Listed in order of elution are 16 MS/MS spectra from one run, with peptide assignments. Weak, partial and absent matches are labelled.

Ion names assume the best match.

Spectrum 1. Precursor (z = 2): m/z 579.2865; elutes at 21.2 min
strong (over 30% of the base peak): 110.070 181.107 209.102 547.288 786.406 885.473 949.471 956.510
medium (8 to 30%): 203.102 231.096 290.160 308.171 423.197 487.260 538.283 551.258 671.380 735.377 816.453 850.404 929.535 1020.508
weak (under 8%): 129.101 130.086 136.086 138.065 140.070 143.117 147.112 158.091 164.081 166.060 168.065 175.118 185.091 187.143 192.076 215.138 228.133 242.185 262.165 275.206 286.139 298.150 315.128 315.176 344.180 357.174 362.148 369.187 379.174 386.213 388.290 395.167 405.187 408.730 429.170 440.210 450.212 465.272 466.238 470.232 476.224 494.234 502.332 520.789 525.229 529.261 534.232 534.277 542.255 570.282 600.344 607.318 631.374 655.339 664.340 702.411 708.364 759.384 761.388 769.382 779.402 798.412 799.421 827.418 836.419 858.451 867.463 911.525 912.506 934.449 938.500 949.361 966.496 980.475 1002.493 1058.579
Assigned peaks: {"110.070": "imm. H", "158.091": "y_1-NH3", "175.118": "y_1", "181.107": "a_2", "187.143": "int. IT-CO", "209.102": "b_2", "215.138": "int. IT", "286.139": "int. AVD", "290.160": "b_3-H2O", "308.171": "b_3", "315.176": "y_3-CH4SO", "357.174": "int. AVDA", "362.148": "y_3-NH3", "379.174": "y_3", "386.213": "y_4-CH4SO", "405.187": "b_4-H2O", "423.197": "b_4", "450.212": "y_4", "466.238": "y_9-H2O++", "476.224": "b_5-H2O", "487.260": "y_5-CH4SO", "494.234": "b_5", "534.232": "y_5-NH3", "547.288": "prec-CH4SO++", "551.258": "y_5", "570.282": "prec-H2O++", "600.344": "y_6-CH4SO", "607.318": "b_6", "664.340": "y_6", "671.380": "y_7-CH4SO", "708.364": "b_7", "735.377": "y_7", "761.388": "b_8-H2O", "779.402": "b_8", "786.406": "y_8-CH4SO", "836.419": "b_9", "850.404": "y_8", "885.473": "y_9-CH4SO", "949.471": "y_9", "956.510": "y_10-CH4SO", "1002.493": "y_10-H2O", "1020.508": "y_10"}
Interpretation: HAVDAITAGM(ox)R
Estimated confidence: confident, 99%
Neutral mass: 1156.558 Da
Residues whose order the peaks leave open: none

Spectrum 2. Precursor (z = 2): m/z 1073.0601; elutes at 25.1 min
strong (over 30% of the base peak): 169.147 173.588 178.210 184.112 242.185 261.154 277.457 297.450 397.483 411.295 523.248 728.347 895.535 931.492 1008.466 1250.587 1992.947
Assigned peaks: {"242.185": "b_2", "261.154": "y_2", "523.248": "y_4", "895.535": "b_9", "1250.587": "y_12"}
Interpretation: KLKPVSGNAPASSSANLFDNK
Estimated confidence: tentative, 60%
Neutral mass: 2144.106 Da

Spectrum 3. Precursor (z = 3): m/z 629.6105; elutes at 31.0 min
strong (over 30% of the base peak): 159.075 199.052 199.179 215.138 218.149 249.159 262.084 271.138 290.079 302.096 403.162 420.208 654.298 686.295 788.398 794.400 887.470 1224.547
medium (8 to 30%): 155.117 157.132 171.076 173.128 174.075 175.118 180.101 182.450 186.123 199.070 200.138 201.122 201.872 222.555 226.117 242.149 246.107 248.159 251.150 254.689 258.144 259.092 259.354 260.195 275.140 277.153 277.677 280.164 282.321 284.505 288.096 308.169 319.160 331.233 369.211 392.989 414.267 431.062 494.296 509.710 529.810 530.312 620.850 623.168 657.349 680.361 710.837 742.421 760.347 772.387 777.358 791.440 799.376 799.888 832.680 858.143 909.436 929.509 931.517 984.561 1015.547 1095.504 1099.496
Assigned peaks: {"200.138": "y_2-H2O", "201.122": "y_2-NH3", "218.149": "y_2", "262.084": "a_2", "290.079": "b_2", "331.233": "y_3", "403.162": "b_3", "494.296": "y_4", "654.298": "y_11-CH4SO++", "686.295": "y_11++", "772.387": "y_6", "799.376": "y_13++", "909.436": "y_7", "1095.504": "y_9", "1224.547": "y_10"}
Interpretation: C(cam)ELIM(ox)EGEHYDYLAK
Estimated confidence: confident, 99%
Neutral mass: 1885.810 Da
Residues whose order the peaks leave open: C1-E2, G7-E8, Y10-D11, A14-K15

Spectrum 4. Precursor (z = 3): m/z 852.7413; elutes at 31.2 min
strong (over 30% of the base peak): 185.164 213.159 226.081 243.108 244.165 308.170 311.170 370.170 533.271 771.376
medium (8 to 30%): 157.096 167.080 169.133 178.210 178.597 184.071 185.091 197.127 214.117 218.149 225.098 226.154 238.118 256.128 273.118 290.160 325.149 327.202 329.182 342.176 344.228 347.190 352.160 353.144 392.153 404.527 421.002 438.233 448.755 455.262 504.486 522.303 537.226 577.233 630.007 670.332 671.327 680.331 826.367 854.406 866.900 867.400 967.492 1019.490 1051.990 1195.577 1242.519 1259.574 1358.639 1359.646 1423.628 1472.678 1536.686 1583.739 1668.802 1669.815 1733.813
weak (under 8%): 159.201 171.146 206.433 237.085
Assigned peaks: {"185.164": "a_2", "213.159": "b_2", "218.149": "y_2", "238.118": "int. PSA-H2O", "256.128": "int. PSA", "273.118": "int. SAN", "311.170": "int. NPV", "327.202": "b_3", "329.182": "y_3-H2O", "342.176": "int. VNQ", "347.190": "y_3", "370.170": "int. PSAN", "392.153": "int. NYN", "438.233": "b_4-NH3", "455.262": "b_4", "533.271": "y_4", "670.332": "y_5", "771.376": "y_6", "866.900": "y_14++", "867.400": "y_14++ isotope", "967.492": "y_8-CH4SO", "1195.577": "y_10-CH4SO", "1259.574": "y_10", "1358.639": "y_11-CH4SO", "1359.646": "y_11-CH4SO isotope", "1472.678": "y_12-CH4SO", "1536.686": "y_12", "1668.802": "y_14-CH4SO", "1669.815": "y_14-CH4SO isotope"}
Interpretation: LVNQPSANPVNYNNLM(ox)THWEAK
Estimated confidence: confident, 99%
Neutral mass: 2555.202 Da
Residues whose order the peaks leave open: L1-V2, P5-N8, P9-V10, N11-Y12, N13-M16, A21-K22

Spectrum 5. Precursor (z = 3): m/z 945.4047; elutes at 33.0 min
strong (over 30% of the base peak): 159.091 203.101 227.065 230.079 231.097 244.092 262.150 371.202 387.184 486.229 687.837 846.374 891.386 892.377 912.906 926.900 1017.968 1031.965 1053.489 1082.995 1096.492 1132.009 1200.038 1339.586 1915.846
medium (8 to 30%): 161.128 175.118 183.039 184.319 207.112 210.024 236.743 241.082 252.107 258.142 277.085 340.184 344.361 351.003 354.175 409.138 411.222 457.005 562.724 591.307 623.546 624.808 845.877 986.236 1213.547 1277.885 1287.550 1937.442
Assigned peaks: {"244.092": "y_2-H2O", "340.184": "int. PIE", "354.175": "b_3-NH3", "371.202": "b_3", "409.138": "y_3", "411.222": "int. APIE", "486.229": "b_4", "687.837": "b_12++", "891.386": "b_15++", "892.377": "b_8", "926.900": "b_16++", "1031.965": "b_18++", "1096.492": "b_19++", "1132.009": "b_20++", "1213.547": "b_21++"}
Interpretation: RVDDAYGDRNLVC(cam)SC(cam)APIEAYM(ox)EN
Estimated confidence: fairly confident, 90%
Neutral mass: 2833.192 Da
Residues whose order the peaks leave open: R1-D3, A5-D8, R9-V12, C13-C15, P17-I18, M22-N24

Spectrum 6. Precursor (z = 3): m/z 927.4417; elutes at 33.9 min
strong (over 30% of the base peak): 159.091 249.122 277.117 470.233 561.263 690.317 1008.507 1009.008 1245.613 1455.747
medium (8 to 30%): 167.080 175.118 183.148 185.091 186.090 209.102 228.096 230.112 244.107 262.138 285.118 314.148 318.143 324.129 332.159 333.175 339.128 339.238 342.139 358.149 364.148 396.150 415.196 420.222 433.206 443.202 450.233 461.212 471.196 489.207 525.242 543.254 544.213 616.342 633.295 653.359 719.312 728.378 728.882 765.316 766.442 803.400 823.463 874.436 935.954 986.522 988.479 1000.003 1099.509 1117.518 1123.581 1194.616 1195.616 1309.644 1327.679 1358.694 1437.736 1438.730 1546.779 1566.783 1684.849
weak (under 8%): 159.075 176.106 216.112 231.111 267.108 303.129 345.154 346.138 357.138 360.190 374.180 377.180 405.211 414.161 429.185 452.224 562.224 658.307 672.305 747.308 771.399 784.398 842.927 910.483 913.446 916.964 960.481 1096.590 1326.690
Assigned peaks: {"159.075": "int. GT", "159.091": "imm. W", "167.080": "int. PS-H2O", "185.091": "int. PS", "209.102": "int. HA", "216.112": "int. GW-CO", "230.112": "int. TQ", "244.107": "int. GW", "249.122": "a_2", "262.138": "y_2", "277.117": "b_2", "303.129": "int. SGTG", "314.148": "int. PSF-H2O", "324.129": "int. HAD", "332.159": "int. PSF", "333.175": "y_3", "339.238": "int. PIK", "345.154": "int. TGW", "346.138": "b_3-H2O", "358.149": "int. GYH", "364.148": "b_3", "377.180": "int. FTQ", "405.211": "int. AIGY", "429.185": "int. GYHA", "433.206": "int. PSFT", "452.224": "y_4-H2O", "470.233": "y_4", "561.263": "int. PSFTQ", "633.295": "y_5", "653.359": "int. PIKENA", "672.305": "y_6-H2O", "690.317": "y_6", "728.378": "y_13++", "728.882": "y_13++ isotope", "747.308": "b_7-H2O", "765.316": "b_7", "803.400": "y_7", "842.927": "y_15++", "874.436": "y_8", "988.479": "y_9", "1000.003": "y_18-NH3++", "1008.507": "y_18++", "1009.008": "y_18++ isotope", "1099.509": "y_10-H2O", "1117.518": "y_10", "1245.613": "y_11", "1358.694": "y_12", "1437.736": "y_13-H2O", "1438.730": "y_13-NH3", "1455.747": "y_13", "1566.783": "y_14-NH3", "1684.849": "y_15"}
Interpretation: FESGTGWPSFTQPIKENAIGYHADK
Estimated confidence: confident, 99%
Neutral mass: 2779.303 Da
Residues whose order the peaks leave open: F1-E2, G4-W7, P8-F10, T11-Q12, D24-K25

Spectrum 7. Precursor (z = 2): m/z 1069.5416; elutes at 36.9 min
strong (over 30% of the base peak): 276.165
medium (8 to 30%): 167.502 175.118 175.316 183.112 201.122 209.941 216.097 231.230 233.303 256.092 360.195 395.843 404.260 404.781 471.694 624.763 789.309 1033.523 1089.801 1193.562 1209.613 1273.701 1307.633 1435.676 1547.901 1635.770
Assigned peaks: {"175.118": "y_1", "183.112": "int. SI-H2O", "201.122": "int. SI", "276.165": "b_2", "1033.523": "y_10", "1193.562": "y_11", "1435.676": "y_13", "1635.770": "y_15"}
Interpretation: KFLNSIELC(cam)SLSANIGDTR
Estimated confidence: fairly confident, 90%
Neutral mass: 2137.069 Da
Residues whose order the peaks leave open: K1-F2, L3-N4, S5-I6, E7-L8, S10-T18

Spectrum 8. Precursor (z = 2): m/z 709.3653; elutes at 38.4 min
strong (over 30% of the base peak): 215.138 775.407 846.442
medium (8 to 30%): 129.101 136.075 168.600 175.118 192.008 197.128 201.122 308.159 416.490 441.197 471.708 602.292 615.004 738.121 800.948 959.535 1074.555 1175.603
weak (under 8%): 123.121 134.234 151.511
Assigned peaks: {"175.118": "y_1", "215.138": "a_2", "441.197": "b_4-H2O", "775.407": "y_6", "846.442": "y_7", "959.535": "y_8", "1074.555": "y_9", "1175.603": "y_10"}
Interpretation: ELTDLAPNEFIR
Estimated confidence: confident, 99%
Neutral mass: 1416.716 Da
Residues whose order the peaks leave open: E1-L2, P7-I11

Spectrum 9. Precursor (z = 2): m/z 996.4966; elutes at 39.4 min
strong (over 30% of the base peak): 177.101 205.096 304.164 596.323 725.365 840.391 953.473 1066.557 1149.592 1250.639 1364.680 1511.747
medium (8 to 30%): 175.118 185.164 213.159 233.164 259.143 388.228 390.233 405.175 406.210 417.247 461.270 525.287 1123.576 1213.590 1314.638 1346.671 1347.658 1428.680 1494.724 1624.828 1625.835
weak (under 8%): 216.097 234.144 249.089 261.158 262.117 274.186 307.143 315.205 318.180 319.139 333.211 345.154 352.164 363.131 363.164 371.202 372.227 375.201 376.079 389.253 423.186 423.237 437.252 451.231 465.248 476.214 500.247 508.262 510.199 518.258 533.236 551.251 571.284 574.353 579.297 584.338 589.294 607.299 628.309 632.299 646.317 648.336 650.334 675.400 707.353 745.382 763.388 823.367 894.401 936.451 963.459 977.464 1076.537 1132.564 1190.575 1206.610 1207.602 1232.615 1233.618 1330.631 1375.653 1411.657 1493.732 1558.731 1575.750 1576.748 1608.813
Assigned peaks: {"175.118": "y_1", "177.101": "a_2", "185.164": "int. VL-CO", "205.096": "b_2", "213.159": "int. VL", "216.097": "int. NT", "233.164": "int. LF-CO", "249.089": "int. TM(ox)", "261.158": "int. LF", "262.117": "int. FN", "274.186": "y_2", "304.164": "b_3", "345.154": "int. FNT-H2O", "363.131": "int. NTM(ox)", "363.164": "int. FNT", "371.202": "y_3-NH3", "375.201": "int. LFN", "388.228": "y_3", "389.253": "a_4", "417.247": "b_4", "476.214": "int. NTM(ox)I", "508.262": "y_4-NH3", "510.199": "int. FNTM(ox)", "525.287": "y_4", "579.297": "y_5-NH3", "596.323": "y_5", "607.299": "y_10++", "707.353": "y_6-H2O", "725.365": "y_6", "823.367": "y_7-NH3", "840.391": "y_7", "936.451": "y_8-NH3", "953.473": "y_8", "1066.557": "y_9", "1149.592": "y_10-CH4SO", "1213.590": "y_10", "1250.639": "y_11-CH4SO", "1314.638": "y_11", "1364.680": "y_12-CH4SO", "1411.657": "y_12-NH3", "1428.680": "y_12", "1511.747": "y_13-CH4SO", "1558.731": "y_13-NH3", "1575.750": "y_13", "1576.748": "y_13 isotope", "1624.828": "y_14-CH4SO", "1625.835": "y_14-CH4SO isotope"}
Interpretation: GFVLFNTM(ox)ILDEAHNVR
Estimated confidence: confident, 99%
Neutral mass: 1990.979 Da
Residues whose order the peaks leave open: G1-F2

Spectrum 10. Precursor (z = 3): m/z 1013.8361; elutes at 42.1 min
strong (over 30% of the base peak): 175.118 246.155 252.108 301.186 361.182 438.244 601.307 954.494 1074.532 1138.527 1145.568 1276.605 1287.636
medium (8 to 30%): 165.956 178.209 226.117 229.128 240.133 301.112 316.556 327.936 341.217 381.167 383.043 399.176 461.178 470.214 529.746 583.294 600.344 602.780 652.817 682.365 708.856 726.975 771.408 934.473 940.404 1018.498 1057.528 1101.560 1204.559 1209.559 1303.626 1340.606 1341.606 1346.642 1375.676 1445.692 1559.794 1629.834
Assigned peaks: {"240.133": "b_2-H2O", "301.186": "y_3", "341.217": "int. QVL", "438.244": "y_4", "461.178": "int. C(cam)TAQ", "529.746": "b_10-H2O++", "601.307": "y_5", "602.780": "b_11++", "708.856": "b_13++", "771.408": "y_7", "934.473": "y_8", "1074.532": "y_10-CH4SO", "1138.527": "y_10", "1145.568": "y_11-CH4SO", "1204.559": "b_11", "1209.559": "y_11", "1276.605": "y_12-CH4SO", "1303.626": "b_12", "1340.606": "y_12", "1341.606": "y_12 isotope", "1375.676": "y_13-CH4SO", "1559.794": "y_15-CH4SO"}
Interpretation: EKATSNIC(cam)TAQVLLAVMAGM(ox)YAVYHGPK
Estimated confidence: fairly confident, 90%
Neutral mass: 3038.486 Da
Residues whose order the peaks leave open: E1-Q11, L14-V16, G19-M20, A22-V23, G26-K28
Likely co-fragmented peptide: HNFAIVDEVDSVLIDDAR (2+, m/z 1014.50): y_1 175.118, y_2 246.155, b_2 252.108, y_3 361.182, b_3 399.176, b_4 470.214, b_5 583.294, b_6 682.365, y_12 1346.642, y_15 1629.834

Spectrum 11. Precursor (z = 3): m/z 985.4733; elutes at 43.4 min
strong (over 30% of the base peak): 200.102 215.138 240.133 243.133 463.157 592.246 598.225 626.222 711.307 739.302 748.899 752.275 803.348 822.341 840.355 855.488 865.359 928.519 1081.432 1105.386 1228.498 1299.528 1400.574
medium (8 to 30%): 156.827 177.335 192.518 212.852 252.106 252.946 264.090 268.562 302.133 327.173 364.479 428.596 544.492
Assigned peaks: {"592.246": "y_5", "752.275": "y_6", "855.488": "b_8", "865.359": "y_7", "1081.432": "y_9", "1228.498": "y_10", "1299.528": "y_11", "1400.574": "y_12"}
Interpretation: KISGDQLITLNEELTAFTDIC(cam)GAC(cam)ER
Estimated confidence: fairly confident, 90%
Neutral mass: 2953.398 Da
Residues whose order the peaks leave open: K1-I8, T9-L14, T18-D19, G22-R26

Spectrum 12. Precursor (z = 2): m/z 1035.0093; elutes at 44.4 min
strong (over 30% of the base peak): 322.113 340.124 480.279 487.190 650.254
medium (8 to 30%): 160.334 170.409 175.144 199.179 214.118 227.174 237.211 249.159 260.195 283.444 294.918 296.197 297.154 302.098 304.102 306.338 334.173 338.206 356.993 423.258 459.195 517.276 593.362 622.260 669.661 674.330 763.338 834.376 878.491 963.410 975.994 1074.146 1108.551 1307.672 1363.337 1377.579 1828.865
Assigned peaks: {"260.195": "y_2", "302.098": "int. DGE", "322.113": "b_3-H2O", "334.173": "int. IGY", "340.124": "b_3", "423.258": "y_3", "459.195": "a_4", "480.279": "y_4", "487.190": "b_4", "593.362": "y_5", "622.260": "a_5", "650.254": "b_5", "763.338": "b_6", "834.376": "b_7", "878.491": "y_8", "963.410": "b_8", "1377.579": "b_12"}
Interpretation: DSHFYLAELDGEVIGYLK
Estimated confidence: confident, 99%
Neutral mass: 2068.004 Da
Residues whose order the peaks leave open: D1-H3, L9-D10, G11-E12, L17-K18

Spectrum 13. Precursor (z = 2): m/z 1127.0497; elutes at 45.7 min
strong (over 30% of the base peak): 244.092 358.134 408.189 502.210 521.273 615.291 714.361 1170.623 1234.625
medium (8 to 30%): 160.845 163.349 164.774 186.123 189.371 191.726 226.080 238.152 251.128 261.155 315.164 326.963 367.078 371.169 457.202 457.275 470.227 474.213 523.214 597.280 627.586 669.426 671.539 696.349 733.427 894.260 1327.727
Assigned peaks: {"226.080": "b_2-H2O", "244.092": "b_2", "261.155": "y_2", "315.164": "int. NVT", "358.134": "b_3", "371.169": "int. PSW", "408.189": "y_3", "457.202": "b_4", "457.275": "y_4-CH4SO", "502.210": "int. PSWM", "521.273": "y_4", "615.291": "int. PSWML", "669.426": "y_6-CH4SO", "714.361": "int. PSWMLV", "733.427": "y_6", "1170.623": "y_10-CH4SO", "1234.625": "y_10"}
Interpretation: NENVTSFAGVPSWMLVLM(ox)NK
Estimated confidence: fairly confident, 90%
Neutral mass: 2252.085 Da
Residues whose order the peaks leave open: N1-E2, T5-V10, P11-M14, L15-V16, N19-K20

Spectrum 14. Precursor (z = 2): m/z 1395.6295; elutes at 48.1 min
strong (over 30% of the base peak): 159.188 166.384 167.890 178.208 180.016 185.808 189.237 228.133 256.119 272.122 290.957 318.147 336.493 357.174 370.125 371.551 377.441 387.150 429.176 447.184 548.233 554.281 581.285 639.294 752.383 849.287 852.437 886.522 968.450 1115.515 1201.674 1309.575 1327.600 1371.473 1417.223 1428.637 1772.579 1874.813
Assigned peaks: {"228.133": "b_2", "318.147": "int. LM(ox)G", "357.174": "b_3", "387.150": "int. QEE", "447.184": "int. ELM(ox)G", "548.233": "int. PSFDT", "581.285": "b_5-H2O", "639.294": "y_5", "752.383": "y_6", "852.437": "b_8-CH4SO", "968.450": "y_8", "1115.515": "y_9", "1309.575": "y_11-H2O", "1327.600": "y_11", "1428.637": "y_12", "1874.813": "y_16"}
Interpretation: VQEELM(ox)GIPSFDTPDFSELFSEEK
Estimated confidence: fairly confident, 90%
Neutral mass: 2789.244 Da
Residues whose order the peaks leave open: V1-Q2, E4-I8, P9-D12, P14-D15, S17-E18, F20-K24

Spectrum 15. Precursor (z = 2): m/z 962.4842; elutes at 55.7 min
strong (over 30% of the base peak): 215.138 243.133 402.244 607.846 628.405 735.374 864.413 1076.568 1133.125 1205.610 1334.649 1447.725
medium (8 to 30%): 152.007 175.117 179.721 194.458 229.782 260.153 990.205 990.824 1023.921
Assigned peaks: {"175.117": "y_1", "215.138": "a_2", "243.133": "b_2", "402.244": "y_3", "735.374": "y_6", "864.413": "y_7", "1076.568": "y_9", "1205.610": "y_10", "1334.649": "y_11", "1447.725": "y_12"}
Interpretation: ELFSLEELVEAFDLNR
Estimated confidence: confident, 99%
Neutral mass: 1922.954 Da
Residues whose order the peaks leave open: E1-L2, F3-S4, L8-V9, A11-D13, L14-N15

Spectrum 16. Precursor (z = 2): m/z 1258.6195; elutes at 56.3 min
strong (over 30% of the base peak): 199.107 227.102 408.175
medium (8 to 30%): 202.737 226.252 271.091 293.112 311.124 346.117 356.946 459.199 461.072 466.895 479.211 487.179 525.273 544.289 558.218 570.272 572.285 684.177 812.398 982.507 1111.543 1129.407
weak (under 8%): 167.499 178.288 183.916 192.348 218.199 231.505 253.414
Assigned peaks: {"293.112": "y_2-H2O", "311.124": "y_2", "346.117": "int. GC(cam)Q", "408.175": "y_3", "459.199": "b_4", "479.211": "y_4", "544.289": "a_5", "570.272": "int. PITEE", "572.285": "b_5"}
Interpretation: LGC(cam)QIPITEELEGLELELAPEY
Estimated confidence: tentative, 60%
Neutral mass: 2515.224 Da

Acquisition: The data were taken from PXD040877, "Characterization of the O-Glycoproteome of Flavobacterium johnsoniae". The material is from Flavobacterium johnsoniae UW101. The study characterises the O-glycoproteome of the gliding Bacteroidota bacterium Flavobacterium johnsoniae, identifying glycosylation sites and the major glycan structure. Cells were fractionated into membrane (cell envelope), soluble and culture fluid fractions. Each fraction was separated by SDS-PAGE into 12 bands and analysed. Sample details: strain: UW101; material: soluble fraction; extract: SDS-PAGE gel bands, trypsin digest. Protease for the digest: trypsin. Spectra were acquired on Orbitrap Fusion Lumos.